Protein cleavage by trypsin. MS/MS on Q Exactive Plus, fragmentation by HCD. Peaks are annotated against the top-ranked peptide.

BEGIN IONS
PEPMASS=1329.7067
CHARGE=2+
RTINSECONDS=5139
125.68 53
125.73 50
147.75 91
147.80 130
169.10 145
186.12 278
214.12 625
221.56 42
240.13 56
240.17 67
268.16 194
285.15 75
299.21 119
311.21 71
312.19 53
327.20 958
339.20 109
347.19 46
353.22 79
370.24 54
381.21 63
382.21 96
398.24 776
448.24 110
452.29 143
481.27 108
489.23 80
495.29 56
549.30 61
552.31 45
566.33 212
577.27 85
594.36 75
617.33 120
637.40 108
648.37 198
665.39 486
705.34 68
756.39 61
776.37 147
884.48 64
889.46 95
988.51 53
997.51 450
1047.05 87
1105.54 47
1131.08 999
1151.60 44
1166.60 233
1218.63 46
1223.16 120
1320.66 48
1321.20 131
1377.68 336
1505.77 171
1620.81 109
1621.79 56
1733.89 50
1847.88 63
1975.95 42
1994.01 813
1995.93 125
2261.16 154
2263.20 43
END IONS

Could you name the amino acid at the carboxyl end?
Lysine, K.

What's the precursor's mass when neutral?
2657.399 Da = 2 × (m/z − 1.00728).

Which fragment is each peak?
347.19 y_3, 448.24 y_4, 705.34 y_6, 776.37 y_7, 889.46 y_8, 1377.68 y_12, 1505.77 y_13, 1620.81 y_14, 1733.89 y_15, 1994.01 y_17, 997.51 y_17 2+, 1047.05 y_18 2+, 2261.16 y_20, 1131.08 y_20 2+, 1166.60 y_21 2+, 214.12 b_2, 327.20 b_3, 398.24 b_4, 495.29 b_5, 566.33 b_6, 665.39 b_7, 381.21 b_4-NH3, 549.30 b_6-NH3, 648.37 b_7-NH3, 186.12 a_2, 299.21 a_3, 370.24 a_4, 637.40 a_7, 1321.20 p-NH3 2+, 169.10 internal AP, 240.13 internal APA, 268.16 internal PAV, 339.20 internal APAV, 353.22 internal LAPA, 489.23 internal PYLD, 617.33 internal PYLDK

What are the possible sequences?
NVLAPAVPYLDKPEYVIAQETAEK - confident, 99%

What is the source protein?
assimilatory sulfite reductase (ferredoxin) (AXG93_2520s1130, A0A176W3K7), residues 315 to 338 (not unique: other genes encoding it, 1).

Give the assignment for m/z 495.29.
The m/z 495.29 peak is b_5, meaning the first 5 residues (NVLAP), charge 1+.

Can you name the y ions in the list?
y3, y4, y6, y7, y8, y12, y13, y14, y15, y17, y18, y20 and y21.